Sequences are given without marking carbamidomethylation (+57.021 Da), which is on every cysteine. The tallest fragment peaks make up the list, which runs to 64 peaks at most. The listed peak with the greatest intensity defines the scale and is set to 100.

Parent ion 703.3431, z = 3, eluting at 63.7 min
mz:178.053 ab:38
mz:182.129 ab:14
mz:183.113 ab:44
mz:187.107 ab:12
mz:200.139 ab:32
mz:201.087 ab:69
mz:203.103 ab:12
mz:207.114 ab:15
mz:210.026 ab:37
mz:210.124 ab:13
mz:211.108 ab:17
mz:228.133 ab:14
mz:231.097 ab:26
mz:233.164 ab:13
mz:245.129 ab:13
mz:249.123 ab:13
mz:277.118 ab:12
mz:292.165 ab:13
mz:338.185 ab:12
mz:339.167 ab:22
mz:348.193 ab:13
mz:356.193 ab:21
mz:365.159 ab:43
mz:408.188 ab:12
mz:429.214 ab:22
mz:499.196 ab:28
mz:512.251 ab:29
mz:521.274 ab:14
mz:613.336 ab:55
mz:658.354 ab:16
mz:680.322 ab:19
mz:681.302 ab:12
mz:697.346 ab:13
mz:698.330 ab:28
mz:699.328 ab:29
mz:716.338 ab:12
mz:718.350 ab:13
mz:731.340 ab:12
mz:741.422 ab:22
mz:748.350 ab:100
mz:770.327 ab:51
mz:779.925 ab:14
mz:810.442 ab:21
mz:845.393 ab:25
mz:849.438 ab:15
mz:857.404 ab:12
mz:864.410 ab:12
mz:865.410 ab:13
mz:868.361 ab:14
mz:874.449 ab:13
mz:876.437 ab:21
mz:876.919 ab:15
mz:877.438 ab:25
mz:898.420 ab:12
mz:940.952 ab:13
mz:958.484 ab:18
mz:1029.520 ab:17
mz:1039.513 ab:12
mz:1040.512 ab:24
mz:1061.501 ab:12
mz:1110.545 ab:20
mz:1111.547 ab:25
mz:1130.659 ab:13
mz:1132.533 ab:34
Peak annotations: a2 = 200.139; b2-H2O = 210.124; b2-NH3 = 211.108; b2 = 228.133; b3-H2O = 338.185; b3-NH3 = 339.167; internal ISF = 348.193; b3 = 356.193; internal PPSF = 429.214; b4-NH3 = 499.196; precursor-H2O+++ = 697.346; b6-H2O = 698.330; b6 = 716.338; y7 = 770.327; b7-H2O = 845.393; y15++ = 876.919; y8 = 898.420; y16++ = 940.952; b8-H2O = 958.484; b9-H2O = 1029.520; y9 = 1061.501; y10 = 1132.533
Putative peptide: QVQCISFIAYKPPSFTEA and a sodium ion in place of a proton (+21.982 Da), position not fixed by the fragments
Confidence: 40%
Precursor neutral mass: 2107.007 Da

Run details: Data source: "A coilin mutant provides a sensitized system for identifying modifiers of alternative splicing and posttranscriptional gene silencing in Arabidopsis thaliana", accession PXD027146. Source organism: Arabidopsis thaliana. Sample details: strain: Col-0; material: seedlings; time: 2 weeks old. The digesting enzyme was trypsin. Note that the data were acquired on Q Exactive with HCD fragmentation.